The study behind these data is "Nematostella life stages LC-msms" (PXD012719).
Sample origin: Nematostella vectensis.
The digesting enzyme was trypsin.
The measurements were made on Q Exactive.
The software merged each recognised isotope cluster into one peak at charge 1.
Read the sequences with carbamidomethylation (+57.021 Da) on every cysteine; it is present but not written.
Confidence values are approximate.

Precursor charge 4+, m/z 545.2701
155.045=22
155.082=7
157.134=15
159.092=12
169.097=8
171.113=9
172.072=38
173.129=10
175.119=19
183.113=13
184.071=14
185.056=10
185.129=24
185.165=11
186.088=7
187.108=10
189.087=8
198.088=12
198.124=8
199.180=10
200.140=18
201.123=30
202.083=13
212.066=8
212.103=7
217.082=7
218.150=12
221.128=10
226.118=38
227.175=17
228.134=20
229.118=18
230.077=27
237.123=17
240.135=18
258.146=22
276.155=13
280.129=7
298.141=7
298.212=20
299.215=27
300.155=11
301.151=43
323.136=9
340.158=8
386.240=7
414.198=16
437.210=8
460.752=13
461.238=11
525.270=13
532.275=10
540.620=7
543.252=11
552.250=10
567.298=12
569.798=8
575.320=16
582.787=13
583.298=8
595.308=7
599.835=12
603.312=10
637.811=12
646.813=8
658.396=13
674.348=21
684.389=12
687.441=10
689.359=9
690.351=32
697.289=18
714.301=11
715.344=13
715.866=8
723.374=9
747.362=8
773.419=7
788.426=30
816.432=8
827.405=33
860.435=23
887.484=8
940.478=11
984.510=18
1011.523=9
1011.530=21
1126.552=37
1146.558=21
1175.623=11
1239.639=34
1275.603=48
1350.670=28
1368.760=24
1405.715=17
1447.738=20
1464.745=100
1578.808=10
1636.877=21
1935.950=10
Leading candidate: GNADNKNPQIDALHDWIEK, probability 99%
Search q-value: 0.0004
Species: Nematostella vectensis
Precursor neutral mass: 2177.051 Da
Residues whose order the peaks leave open: G1-N2, D4-K6, P8-Q9, W16-I17, E18-K19
Peaks accounted for: 1464.75 -> y12, 172.07 -> b2, 1126.55 -> y9, 1239.64 -> y10, 827.41 -> y6, 690.35 -> y5, 1350.67 -> y11-17, 155.05 -> b2-17, 258.15 -> y2-18, 1447.74 -> y12-17, 697.29 -> b7-17, 575.32 -> y4, 276.16 -> y2, 525.27 -> int(PQIDA), 159.09 -> W immonium, 300.16 -> int(IDA), 940.48 -> y7, 1578.81 -> y13, 1935.95 -> y16, 1011.52 -> y8